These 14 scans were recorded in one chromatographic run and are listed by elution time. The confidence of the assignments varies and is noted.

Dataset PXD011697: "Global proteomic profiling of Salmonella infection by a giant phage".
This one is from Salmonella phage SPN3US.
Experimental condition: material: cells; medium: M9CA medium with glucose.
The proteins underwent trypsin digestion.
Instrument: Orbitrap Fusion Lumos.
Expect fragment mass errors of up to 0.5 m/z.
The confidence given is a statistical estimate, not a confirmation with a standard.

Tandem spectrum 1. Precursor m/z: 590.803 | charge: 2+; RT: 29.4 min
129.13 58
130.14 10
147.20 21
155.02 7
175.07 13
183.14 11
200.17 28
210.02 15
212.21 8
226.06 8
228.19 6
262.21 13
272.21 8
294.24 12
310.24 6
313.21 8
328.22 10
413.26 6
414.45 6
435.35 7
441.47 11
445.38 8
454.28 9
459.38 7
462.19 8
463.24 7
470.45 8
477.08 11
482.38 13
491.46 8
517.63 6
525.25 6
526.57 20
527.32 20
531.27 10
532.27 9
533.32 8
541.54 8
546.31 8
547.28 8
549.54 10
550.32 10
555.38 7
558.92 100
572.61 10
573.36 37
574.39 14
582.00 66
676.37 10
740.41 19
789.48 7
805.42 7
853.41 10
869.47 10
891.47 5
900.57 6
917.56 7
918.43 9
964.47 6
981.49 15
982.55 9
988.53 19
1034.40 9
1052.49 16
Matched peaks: prec-H2O++ = 582.00; y(1)-H2O = 129.13; b(2) = 200.17; y(1) = 147.20; y(7) = 740.41; y(10) = 1052.49; y(9) = 981.49; y(4) = 482.38; y(2) = 294.24; b(4) = 441.47; b(2)-NH3 = 183.14; b(3) = 328.22; y(8) = 853.41; b(9)-H2O = 869.47; y(9) 13C = 982.55; y(9)++ = 491.46; a(5) = 470.45; b(3)-H2O = 310.24; y(9)-NH3 = 964.47; a(4) = 413.26
Shortlist:
1) KAQLGSNSTM[Oxidation]K, probability 0.99
PTMs: oxidation on M10
Matched intensity: 39%

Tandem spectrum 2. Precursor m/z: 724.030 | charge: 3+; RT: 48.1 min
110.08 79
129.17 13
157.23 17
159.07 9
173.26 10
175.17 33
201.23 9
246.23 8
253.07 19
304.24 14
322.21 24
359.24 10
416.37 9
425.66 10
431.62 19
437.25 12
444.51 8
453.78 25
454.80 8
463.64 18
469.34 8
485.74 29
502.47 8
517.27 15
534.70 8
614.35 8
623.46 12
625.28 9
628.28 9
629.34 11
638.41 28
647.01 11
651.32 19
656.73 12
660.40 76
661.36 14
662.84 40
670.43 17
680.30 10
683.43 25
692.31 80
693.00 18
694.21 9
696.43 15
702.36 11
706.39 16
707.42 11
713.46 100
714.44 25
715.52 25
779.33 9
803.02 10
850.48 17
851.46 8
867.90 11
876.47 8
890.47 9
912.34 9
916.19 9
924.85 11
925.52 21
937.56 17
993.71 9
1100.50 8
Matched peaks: y(7) = 713.46; immonium H = 110.08; y(17)+++ = 662.84; y(1) = 175.17; y(7) 13C = 714.44; b(3) = 322.21; a(2) or y(1)-H2O = 157.23; y(8) = 850.48; y(9) = 937.56; y(12)++ or y(7)-NH3 = 696.43; y(5) = 517.27; b(3)-H2O = 304.24; b(4) = 437.25; y(11)++ = 647.01; y(14)++ = 803.02; b(6) = 680.30; y(4) = 416.37; b(7) = 779.33; y(17)++ = 993.71; y(2) = 246.23; y(9)++ = 469.34; y(8) 13C = 851.46
Shortlist:
1) ALHDENVVW[Dioxidation]HSHPVTVAAR, probability 0.85
2) other, probability 0.15
PTMs: dioxidation on W9
Matched intensity: 41%

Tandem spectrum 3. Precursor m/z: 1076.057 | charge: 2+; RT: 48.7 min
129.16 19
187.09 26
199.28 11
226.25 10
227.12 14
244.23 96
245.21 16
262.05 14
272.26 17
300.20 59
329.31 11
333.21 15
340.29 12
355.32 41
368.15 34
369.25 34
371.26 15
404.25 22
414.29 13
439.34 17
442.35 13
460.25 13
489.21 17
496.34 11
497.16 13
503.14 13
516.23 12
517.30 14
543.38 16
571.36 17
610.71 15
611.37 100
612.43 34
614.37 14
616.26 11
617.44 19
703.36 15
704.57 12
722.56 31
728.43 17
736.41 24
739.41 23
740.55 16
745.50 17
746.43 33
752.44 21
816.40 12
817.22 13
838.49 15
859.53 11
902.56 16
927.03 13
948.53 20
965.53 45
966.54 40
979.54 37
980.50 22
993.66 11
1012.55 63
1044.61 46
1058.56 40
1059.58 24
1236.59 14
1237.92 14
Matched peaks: y(6) = 611.37; y(2) = 244.23; b(3) = 300.20; y(9) = 965.53; b(11) = 1058.56; y(6) 13C = 612.43; b(2) = 187.09; b(11) 13C = 1059.58; y(7) or y(14)++ = 739.41; y(9)-NH3 = 948.53; y(1)-H2O = 129.16; b(8) = 745.50; a(3) = 272.26; y(11) = 1236.59; y(2)-NH3 = 227.12; a(5) = 442.35; b(9) = 816.40; y(5)-H2O = 496.34; y(2)-H2O = 226.25
Shortlist:
1) GEILGGM[Oxidation]AAVE[Methyl]QPEKPAAQPK, probability 0.60
2) GEILGGM[Oxidation]AAVEQPE[Methyl]KPAAQPK, probability 0.25
3) other, probability 0.15

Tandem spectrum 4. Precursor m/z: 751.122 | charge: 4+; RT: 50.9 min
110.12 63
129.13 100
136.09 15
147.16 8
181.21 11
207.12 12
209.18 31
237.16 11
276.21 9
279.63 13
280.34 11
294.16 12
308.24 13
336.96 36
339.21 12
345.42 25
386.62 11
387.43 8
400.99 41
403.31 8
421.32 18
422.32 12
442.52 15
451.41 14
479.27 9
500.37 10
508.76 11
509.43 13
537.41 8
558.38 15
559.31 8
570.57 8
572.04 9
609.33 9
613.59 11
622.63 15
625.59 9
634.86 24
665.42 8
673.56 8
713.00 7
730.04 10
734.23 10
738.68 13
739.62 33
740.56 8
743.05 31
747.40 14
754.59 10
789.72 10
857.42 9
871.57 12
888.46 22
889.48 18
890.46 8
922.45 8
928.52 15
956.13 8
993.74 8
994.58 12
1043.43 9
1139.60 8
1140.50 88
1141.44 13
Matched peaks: y(1)-H2O = 129.13; immonium H = 110.12; b(7)++ = 400.99; b(6)++ = 336.96; y(13)++ = 739.62; b(2) = 209.18; y(8) = 889.48; b(4) = 421.32; b(5) = 558.38; immonium Y = 136.09; b(8)++ = 451.41; b(3) = 308.24; b(5)++ = 279.63; y(2) = 294.16; y(15)++ = 871.57; y(3) = 422.32; a(2) = 181.21; y(4) = 479.27; y(2)-H2O = 276.21; y(8) 13C = 890.46; y(6) = 665.42; y(10)++ = 570.57; b(4)-H2O = 403.31; y(1) = 147.16; y(10) = 1139.60
Shortlist:
1) HAVIHNQTNGSTYTPLQHIHSGQ[Deamidated]GQFK, probability 0.65
2) HAVIHNQTN[Deamidated]GSTYTPLQHIHSGQGQFK, probability 0.20
3) other, probability 0.15

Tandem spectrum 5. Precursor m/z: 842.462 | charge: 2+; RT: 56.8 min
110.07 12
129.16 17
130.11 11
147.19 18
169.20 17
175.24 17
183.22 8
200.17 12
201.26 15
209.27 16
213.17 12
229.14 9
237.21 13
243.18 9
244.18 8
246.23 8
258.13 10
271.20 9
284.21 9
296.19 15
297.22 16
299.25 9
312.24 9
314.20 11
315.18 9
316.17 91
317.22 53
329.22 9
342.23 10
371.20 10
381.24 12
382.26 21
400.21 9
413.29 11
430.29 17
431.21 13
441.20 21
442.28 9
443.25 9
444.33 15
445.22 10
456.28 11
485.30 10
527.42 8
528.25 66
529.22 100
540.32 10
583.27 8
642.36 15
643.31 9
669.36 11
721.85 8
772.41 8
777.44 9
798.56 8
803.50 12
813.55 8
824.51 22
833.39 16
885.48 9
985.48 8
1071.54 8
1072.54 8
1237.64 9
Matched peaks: b(4) = 441.20; y(1) = 147.19; y(1)-H2O = 129.16; prec-H2O++ = 833.39; y(7) = 803.50; b(6) = 669.36; a(4) = 413.29; b(5) = 540.32; y(2)-NH3 = 258.13; b(3) = 312.24; a(3) = 284.21; y(8)-NH3 = 885.48; b(2) = 183.22
Shortlist:
1) [Delta:H(2)C(2)]-VGEEVEIVGIKETQK, probability 0.35
2) other, probability 0.65

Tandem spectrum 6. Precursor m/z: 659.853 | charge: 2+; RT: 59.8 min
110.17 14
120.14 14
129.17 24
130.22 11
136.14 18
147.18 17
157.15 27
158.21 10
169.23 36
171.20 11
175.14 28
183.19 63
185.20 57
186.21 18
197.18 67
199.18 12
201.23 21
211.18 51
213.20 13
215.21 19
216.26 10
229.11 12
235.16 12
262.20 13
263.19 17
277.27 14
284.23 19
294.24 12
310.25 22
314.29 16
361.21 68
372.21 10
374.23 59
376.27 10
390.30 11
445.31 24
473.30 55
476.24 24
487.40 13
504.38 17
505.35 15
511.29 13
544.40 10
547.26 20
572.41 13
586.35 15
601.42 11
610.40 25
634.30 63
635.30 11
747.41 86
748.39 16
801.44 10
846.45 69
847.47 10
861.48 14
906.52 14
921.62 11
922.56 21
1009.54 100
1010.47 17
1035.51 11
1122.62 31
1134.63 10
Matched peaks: y(9) = 1009.54; y(7) = 747.41; y(8) = 846.45; y(3) = 361.21; b(2) = 197.18; y(6) = 634.30; y(7)++ = 374.23; b(4) = 473.30; a(2) = 169.23; y(10) = 1122.62; y(1) = 175.14; y(1)-H2O = 157.15; y(11)++ = 610.40; a(4) = 445.31; y(4) = 476.24; b(3) = 310.25; y(5) = 547.26; immonium Y = 136.14; y(9) 13C = 1010.47; y(7) 13C = 748.39; b(5) = 572.41; y(6) 13C = 635.30; y(8) 13C = 847.47; a(5) = 544.40
Shortlist:
1) VPIYVLSAN[Deamidated]GER, probability 0.99
PTMs: deamidation on N9
Matched intensity: 57%

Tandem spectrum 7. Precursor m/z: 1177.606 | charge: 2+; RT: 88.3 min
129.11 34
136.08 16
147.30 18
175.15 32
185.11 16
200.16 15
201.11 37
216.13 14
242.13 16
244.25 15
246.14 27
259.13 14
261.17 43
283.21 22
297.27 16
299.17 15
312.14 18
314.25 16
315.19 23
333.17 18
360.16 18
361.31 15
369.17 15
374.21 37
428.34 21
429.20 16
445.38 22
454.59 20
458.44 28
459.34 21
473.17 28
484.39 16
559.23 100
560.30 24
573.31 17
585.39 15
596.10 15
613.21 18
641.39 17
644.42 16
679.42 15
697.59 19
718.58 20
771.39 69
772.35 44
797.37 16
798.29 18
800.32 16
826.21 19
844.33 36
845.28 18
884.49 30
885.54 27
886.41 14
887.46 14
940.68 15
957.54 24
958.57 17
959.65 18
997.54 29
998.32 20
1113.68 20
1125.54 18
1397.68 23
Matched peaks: y(4) = 559.23; y(6) = 771.39; y(6) 13C = 772.35; b(2) = 201.11; b(8) = 844.33; y(1) = 175.15; y(7) = 884.49; y(8) = 997.54; b(9) = 957.54; y(4) 13C = 560.30; b(3)-H2O = 312.14; y(9) = 1125.54; b(8) 13C = 845.28; b(9) 13C = 958.57
Shortlist:
1) AEEEADKAISALQILPDTPWR as its M+1 isotope, probability 0.99
PTMs: none
Matched intensity: 34%

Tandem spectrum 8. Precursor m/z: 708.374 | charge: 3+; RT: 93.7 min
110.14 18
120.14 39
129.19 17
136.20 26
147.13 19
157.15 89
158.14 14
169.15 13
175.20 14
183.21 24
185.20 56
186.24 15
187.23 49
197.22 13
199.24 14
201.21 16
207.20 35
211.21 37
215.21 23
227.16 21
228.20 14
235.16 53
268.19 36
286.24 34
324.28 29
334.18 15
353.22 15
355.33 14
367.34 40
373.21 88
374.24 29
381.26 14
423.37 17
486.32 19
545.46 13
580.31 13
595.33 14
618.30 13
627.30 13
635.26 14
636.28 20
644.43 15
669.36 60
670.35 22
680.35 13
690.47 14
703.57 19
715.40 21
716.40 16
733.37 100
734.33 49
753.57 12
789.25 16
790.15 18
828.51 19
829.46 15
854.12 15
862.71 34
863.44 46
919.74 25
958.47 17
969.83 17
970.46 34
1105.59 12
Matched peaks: a(2) = 157.15; y(3) = 373.21; b(2) = 185.20; y(3)++ = 187.23; immonium F = 120.14; b(3)-H2O = 268.19; b(3) = 286.24; y(14)++ = 862.71; y(16)++ = 970.46; y(3) 13C = 374.24; immonium Y = 136.20; y(15)++ = 919.74; y(11)++ = 703.57; y(1) = 147.13; y(4) = 486.32; immonium H = 110.14; y(1)-H2O = 129.19; y(8) = 958.47; b(4)-H2O = 381.26; a(7) = 690.47; y(10)++ = 635.26; y(3)-H2O = 355.33; y(9) = 1105.59
Shortlist:
1) ALTLFATHYFELTQ[Deamidated]LPEK, probability 0.95
PTMs: deamidation on Q14
Matched intensity: 43%

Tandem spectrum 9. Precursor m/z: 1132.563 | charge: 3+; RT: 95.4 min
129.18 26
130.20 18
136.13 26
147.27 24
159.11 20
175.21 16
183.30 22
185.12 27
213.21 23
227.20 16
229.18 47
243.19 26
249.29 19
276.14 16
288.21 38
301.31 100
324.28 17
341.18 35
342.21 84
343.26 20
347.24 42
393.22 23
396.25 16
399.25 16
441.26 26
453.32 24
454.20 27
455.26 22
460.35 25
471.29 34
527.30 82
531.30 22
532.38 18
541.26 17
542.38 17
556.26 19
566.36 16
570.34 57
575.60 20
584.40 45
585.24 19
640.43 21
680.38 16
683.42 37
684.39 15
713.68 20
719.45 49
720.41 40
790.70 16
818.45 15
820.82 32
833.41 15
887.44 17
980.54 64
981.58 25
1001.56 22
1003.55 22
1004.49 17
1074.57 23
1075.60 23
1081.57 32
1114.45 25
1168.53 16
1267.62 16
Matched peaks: -
Shortlist: no confident match

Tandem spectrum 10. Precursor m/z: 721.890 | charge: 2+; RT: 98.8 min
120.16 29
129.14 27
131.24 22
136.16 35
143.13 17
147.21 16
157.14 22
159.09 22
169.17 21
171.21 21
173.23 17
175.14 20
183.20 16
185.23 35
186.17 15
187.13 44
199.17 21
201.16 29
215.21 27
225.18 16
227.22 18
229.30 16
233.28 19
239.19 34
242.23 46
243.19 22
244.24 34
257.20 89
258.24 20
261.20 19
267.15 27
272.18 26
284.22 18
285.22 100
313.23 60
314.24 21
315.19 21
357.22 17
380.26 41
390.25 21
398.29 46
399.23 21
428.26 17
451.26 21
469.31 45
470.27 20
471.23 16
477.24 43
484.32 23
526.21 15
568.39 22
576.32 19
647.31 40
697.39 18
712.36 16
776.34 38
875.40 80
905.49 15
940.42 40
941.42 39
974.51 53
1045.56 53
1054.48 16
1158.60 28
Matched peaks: b(2) = 285.22; a(2) = 257.20; y(8) = 875.40; y(10) = 1045.56; y(9) = 974.51; b(3) = 398.29; b(4) = 469.31; y(4) = 477.24; b(3)-H2O = 380.26; y(6) = 647.31; y(7) = 776.34; y(11) = 1158.60; b(2)-H2O = 267.15; y(1)-H2O = 129.14; b(5) = 568.39; y(3) = 390.25; b(4)-H2O = 451.26; y(5) = 576.32; y(1) = 147.21
Shortlist:
1) [Acetyl]-EILAVVEAVSNEK, probability 0.65
2) other, probability 0.35

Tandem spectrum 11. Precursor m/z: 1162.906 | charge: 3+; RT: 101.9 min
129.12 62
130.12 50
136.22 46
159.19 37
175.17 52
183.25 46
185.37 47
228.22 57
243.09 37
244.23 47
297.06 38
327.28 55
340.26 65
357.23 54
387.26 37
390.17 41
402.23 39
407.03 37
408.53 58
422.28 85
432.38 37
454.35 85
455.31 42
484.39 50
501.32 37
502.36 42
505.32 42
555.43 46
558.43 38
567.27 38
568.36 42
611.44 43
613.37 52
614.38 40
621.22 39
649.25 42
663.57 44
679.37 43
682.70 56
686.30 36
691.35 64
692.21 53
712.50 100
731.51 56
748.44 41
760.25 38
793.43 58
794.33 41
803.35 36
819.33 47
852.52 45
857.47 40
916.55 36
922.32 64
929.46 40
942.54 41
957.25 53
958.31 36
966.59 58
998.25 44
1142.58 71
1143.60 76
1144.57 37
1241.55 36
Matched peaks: y(4) = 422.28; y(11) = 1142.58; b(6) = 691.35; y(9) = 922.32; y(1)-H2O = 129.12; y(8) = 793.43; b(14)++ = 731.51; b(8) = 819.33; immonium Y = 136.22; b(16)++ = 852.52; b(5) = 505.32; y(6) = 649.25; b(7) = 748.44; immonium W = 159.19; y(12) = 1241.55
Shortlist:
1) KTGFAWGAGVQM[Oxidation]NPLENIVVDVGYEGSNISSTK as its M+2 isotope, probability 0.80
2) KTGFAWGAGVQM[Oxidation]NPLEN[Deamidated]IVVDVGYEGSNISSTK as its M+1 isotope, probability 0.05
3) other, probability 0.15

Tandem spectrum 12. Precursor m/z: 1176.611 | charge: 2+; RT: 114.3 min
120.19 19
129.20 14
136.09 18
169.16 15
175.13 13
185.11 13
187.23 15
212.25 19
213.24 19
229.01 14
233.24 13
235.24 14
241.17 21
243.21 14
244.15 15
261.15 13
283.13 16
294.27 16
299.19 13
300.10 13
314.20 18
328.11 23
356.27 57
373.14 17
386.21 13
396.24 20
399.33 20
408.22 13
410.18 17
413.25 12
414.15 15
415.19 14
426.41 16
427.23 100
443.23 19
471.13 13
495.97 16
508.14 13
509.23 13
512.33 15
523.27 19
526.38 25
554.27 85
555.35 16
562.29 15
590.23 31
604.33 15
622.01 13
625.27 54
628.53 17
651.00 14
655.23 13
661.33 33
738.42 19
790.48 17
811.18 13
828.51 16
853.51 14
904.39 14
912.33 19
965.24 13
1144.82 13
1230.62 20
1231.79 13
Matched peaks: b(4) = 427.23; y(4) = 554.27; b(3) = 356.27; y(5) = 625.27; b(6) = 661.33; b(5) = 590.23; a(3) = 328.11; b(2) = 241.17; immonium F = 120.19; y(6) = 738.42; immonium Y = 136.09; b(7) = 790.48; y(2) = 294.27; y(4) 13C = 555.35; a(5) = 562.29; y(1)-H2O = 129.20; b(8) = 904.39
Shortlist:
1) [Delta:H(2)C(2)]-ITDAYAENADIANLLLAPYFK, probability 0.90
PTMs: an acetaldehyde adduct on the N-terminus
Matched intensity: 44%

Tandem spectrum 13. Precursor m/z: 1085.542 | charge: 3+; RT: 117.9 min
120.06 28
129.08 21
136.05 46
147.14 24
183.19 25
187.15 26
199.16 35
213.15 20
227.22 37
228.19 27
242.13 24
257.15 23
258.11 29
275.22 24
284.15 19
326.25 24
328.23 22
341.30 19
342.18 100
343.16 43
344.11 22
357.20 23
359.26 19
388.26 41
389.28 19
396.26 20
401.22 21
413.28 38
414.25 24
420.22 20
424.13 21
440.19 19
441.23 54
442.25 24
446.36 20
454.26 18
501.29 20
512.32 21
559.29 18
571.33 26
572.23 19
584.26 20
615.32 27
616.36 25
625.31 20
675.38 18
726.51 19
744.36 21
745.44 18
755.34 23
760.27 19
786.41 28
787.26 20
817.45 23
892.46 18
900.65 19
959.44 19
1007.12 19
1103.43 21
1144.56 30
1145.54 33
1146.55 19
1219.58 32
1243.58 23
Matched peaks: b(3) = 342.18; b(4) = 441.23; immonium Y = 136.05; y(3) = 388.26; a(4) = 413.28; b(2) = 227.22; a(2) = 199.16; y(10) = 1144.56; y(2)-NH3 = 258.11; b(7) = 786.41; immonium F = 120.06; y(5) = 615.32; y(2) = 275.22; y(1) = 147.14; y(11) = 1243.58; y(2)-H2O = 257.15; y(6) = 744.36; y(1)-H2O = 129.08; b(10) = 1103.43; y(4) = 501.29
Shortlist:
1) LLDVPFTMADATTLTEAGYVGEDVENIIQK as its M+1 isotope, probability 0.80
2) LLDVPFTMADATTLTEAGYVGEDVEN[Deamidated]IIQK, probability 0.05
3) other, probability 0.15

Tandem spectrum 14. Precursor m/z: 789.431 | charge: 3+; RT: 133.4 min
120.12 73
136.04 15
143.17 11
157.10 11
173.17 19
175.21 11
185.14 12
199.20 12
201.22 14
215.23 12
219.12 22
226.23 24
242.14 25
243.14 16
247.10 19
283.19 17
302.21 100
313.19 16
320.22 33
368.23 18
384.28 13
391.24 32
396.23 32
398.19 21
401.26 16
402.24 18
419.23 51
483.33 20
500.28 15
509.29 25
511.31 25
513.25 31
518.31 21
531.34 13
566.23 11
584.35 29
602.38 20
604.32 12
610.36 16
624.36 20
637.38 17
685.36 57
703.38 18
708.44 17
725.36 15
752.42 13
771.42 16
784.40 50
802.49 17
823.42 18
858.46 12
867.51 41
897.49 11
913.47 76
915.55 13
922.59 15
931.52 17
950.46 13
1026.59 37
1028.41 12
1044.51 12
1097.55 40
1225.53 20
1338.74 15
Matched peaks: -
Shortlist: no confident match